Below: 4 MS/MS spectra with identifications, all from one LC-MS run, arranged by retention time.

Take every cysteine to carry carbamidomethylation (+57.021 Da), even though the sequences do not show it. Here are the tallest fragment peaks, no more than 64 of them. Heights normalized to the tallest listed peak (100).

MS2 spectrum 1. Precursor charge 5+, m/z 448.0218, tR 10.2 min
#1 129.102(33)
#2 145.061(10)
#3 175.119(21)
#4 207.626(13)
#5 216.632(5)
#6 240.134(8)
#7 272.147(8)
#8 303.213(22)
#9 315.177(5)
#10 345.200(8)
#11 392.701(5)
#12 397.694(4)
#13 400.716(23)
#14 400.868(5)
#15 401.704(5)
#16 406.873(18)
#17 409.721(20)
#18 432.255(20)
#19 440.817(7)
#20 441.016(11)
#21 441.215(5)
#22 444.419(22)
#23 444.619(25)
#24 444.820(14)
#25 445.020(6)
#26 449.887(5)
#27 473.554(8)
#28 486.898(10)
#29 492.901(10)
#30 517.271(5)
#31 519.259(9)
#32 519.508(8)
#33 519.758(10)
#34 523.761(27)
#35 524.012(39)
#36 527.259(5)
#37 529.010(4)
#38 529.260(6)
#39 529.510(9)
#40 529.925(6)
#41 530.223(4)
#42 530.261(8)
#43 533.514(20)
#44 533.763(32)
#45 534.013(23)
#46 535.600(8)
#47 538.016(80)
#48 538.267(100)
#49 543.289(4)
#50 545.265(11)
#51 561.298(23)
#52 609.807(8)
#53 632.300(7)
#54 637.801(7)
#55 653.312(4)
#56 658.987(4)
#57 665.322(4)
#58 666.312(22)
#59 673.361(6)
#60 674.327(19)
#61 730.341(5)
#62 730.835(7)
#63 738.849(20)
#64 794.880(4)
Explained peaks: 175.119 -> y1 +R, 303.213 -> y2 +K, 432.255 -> y3 +E, 216.632 -> y3^2, 561.298 -> y4 +E, 345.200 -> y5^2 +K, 409.721 -> y6^2 +E, 609.807 -> y9^2 +ERD, 406.873 -> y9^3, 674.327 -> y10^2 +E, 449.887 -> y10^3, 738.849 -> y11^2 +E, 492.901 -> y11^3, 535.600 -> y12^3 +K, 145.061 -> b2 +SG, 632.300 -> b6, 473.554 -> b12^3, 207.626 -> y3-18^2, 543.289 -> y4-18, 272.147 -> y4-18^2, 400.716 -> y6-18^2, 665.322 -> y10-18^2, 730.341 -> y11-17^2, 444.419 -> parent-18^5, 444.619 -> parent-17^5, 315.177 -> internal GTR, 530.223 -> internal EERD, 444.820 -> parent-17^5 13C, 445.020 -> parent-17^5 13C2
Interpretation: SGTRTEKEEERDEKEEKR
Probability correct: 0.99
From protein: DNA (cytosine-5)-methyltransferase 1 (DNMT1, P26358); Protein's organism: Homo sapiens

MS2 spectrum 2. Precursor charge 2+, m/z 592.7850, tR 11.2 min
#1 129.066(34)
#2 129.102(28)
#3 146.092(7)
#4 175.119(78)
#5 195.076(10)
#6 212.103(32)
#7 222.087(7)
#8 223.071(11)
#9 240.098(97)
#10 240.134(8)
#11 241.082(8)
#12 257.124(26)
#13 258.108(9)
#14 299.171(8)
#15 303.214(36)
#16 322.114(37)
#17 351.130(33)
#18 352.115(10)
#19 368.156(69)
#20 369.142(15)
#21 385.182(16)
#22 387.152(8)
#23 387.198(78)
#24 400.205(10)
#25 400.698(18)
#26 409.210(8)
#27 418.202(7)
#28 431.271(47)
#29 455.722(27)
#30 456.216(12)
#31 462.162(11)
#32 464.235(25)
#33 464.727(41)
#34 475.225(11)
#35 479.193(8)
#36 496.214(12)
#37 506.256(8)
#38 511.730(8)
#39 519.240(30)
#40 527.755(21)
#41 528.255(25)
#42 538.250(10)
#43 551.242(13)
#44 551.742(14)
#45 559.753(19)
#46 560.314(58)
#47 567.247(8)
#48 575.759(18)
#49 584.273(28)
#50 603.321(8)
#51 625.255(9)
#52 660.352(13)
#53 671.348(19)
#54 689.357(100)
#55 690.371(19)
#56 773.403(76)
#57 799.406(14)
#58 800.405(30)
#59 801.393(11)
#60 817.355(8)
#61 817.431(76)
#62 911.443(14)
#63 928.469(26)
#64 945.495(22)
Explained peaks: 175.119 -> y1 +R, 303.214 -> y2 +K, 431.271 -> y3 +Q, 560.314 -> y4 +E, 689.357 -> y5 +E, 409.210 -> y6^2 +Q, 240.098 -> b2 +(pyro)-QQ, 368.156 -> b3 +Q, 496.214 -> b4 +Q, 625.255 -> b5 +E, 671.348 -> y5-18, 799.406 -> y6-18, 400.205 -> y6-18^2, 400.698 -> y6-17^2, 464.235 -> y7-18^2, 464.727 -> y7-17^2, 222.087 -> b2-18, 223.071 -> b2-17, 351.130 -> b3-17, 479.193 -> b4-17, 212.103 -> a2, 584.273 -> parent-17^2, 257.124 -> internal QQ, 258.108 -> internal QE, 369.142 -> internal QEE-18, 385.182 -> internal QQQ, 387.152 -> internal QEE
Interpretation: (pyro)-QQQQEEQKR
Probability correct: 0.99
From protein: GRB10-interacting GYF protein 1 (GIGYF1, O75420); Protein's organism: Homo sapiens

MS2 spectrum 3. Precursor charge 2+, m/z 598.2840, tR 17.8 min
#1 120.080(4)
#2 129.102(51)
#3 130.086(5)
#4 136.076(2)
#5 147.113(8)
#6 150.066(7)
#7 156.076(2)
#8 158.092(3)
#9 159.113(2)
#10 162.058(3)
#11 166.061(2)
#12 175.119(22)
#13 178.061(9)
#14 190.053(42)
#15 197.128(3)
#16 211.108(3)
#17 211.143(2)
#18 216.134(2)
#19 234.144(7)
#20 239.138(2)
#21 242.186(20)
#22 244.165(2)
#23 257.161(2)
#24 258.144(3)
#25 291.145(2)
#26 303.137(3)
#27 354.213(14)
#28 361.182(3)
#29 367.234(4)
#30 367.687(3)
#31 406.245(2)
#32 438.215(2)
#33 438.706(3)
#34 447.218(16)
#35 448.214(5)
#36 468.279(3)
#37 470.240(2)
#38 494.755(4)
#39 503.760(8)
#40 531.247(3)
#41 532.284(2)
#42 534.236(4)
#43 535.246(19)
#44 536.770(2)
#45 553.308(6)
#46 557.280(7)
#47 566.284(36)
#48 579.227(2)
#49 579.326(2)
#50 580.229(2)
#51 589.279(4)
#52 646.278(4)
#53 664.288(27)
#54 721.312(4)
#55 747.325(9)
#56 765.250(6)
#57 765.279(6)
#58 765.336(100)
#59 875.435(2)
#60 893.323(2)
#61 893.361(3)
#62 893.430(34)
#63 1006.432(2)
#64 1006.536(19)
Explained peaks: 175.119 -> y1 +R, 361.182 -> y3 +GE, 448.214 -> y4 +S, 535.246 -> y5 +S, 664.288 -> y6 +E, 765.336 -> y7 +T, 893.430 -> y8 +K, 447.218 -> y8^2, 503.760 -> y9^2 +L, 190.053 -> b1 +(ac)-M(ox), 303.137 -> b2 +L, 532.284 -> b4 +KT, 158.092 -> y1-17, 646.278 -> y6-18, 747.325 -> y7-18, 438.215 -> y8-18^2, 438.706 -> y8-17^2, 494.755 -> y9-18^2, 239.138 -> b2-64, 367.234 -> b3-64, 468.279 -> b4-64, 162.058 -> a1, 566.284 -> parent-64^2, 589.279 -> parent-18^2, 242.186 -> internal LK
Interpretation: (ac)-M(ox)LKTESSGER
Probability correct: 0.99
From protein: Neurabin-1 (PPP1R9A, Q9ULJ8); Protein's organism: Homo sapiens

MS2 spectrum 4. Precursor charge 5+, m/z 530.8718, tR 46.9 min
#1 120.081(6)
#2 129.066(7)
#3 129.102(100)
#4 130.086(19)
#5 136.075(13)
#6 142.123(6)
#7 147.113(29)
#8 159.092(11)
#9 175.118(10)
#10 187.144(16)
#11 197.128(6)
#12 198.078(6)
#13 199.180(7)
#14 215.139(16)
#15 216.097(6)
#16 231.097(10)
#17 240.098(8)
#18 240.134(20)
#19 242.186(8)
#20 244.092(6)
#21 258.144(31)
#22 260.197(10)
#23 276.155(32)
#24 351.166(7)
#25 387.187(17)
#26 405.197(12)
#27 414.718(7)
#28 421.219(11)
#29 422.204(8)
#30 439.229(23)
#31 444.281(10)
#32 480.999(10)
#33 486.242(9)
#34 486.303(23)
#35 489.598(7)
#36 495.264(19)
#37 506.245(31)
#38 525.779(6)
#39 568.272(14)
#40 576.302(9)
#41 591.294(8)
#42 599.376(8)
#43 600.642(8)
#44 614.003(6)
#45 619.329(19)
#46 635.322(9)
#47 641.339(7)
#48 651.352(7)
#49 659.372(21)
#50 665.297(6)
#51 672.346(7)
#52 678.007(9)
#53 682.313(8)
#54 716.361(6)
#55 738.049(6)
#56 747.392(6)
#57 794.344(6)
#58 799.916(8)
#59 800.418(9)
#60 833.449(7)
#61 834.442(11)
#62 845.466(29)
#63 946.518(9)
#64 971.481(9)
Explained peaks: 147.113 -> y1 +K, 276.155 -> y2 +E, 405.197 -> y3 +E, 506.245 -> y4 +T, 619.329 -> y5 +L, 747.392 -> y6 +Q, 971.481 -> y8 +HS, 486.242 -> y8^2, 576.302 -> y14^3, 614.003 -> y15^3 +L, 738.049 -> y18^3 +ENE, 240.098 -> b2 +(pyro)-QQ, 439.229 -> b4 +KA, 568.272 -> b5 +E, 682.313 -> b6 +N, 591.294 -> b10^2, 635.322 -> b16^3, 678.007 -> b17^3 +Q, 129.102 -> y1-18, 130.086 -> y1-17, 258.144 -> y2-18, 387.187 -> y3-18, 351.166 -> b3-17, 421.219 -> b4-18, 422.204 -> b4-17, 665.297 -> b6-17, 187.144 -> internal LT-28, 197.128 -> internal LT-18, 215.139 -> internal LT, 216.097 -> internal SQ, 231.097 -> internal TE, 242.186 -> internal LK, 244.092 -> internal EN
Interpretation: (pyro)-QQKAENELKELEQKHSQLTEEK
Probability correct: 0.99
From protein: Myosin-11 (MYH11, P35749); Protein's organism: Homo sapiens

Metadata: The sample originates from Homo sapiens. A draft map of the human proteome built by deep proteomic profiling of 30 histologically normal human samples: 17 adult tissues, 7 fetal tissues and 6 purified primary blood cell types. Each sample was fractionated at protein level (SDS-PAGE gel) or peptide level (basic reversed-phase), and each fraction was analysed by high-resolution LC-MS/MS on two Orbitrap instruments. The sample: clinical group: histologically normal; time: fetal; material: gut; extract: basic reversed-phase peptide fractionation; method: basic reversed-phase fractionation, LTQ Orbitrap Elite; fraction: 20. The enzyme used for digestion was trypsin. Fragmented using HCD.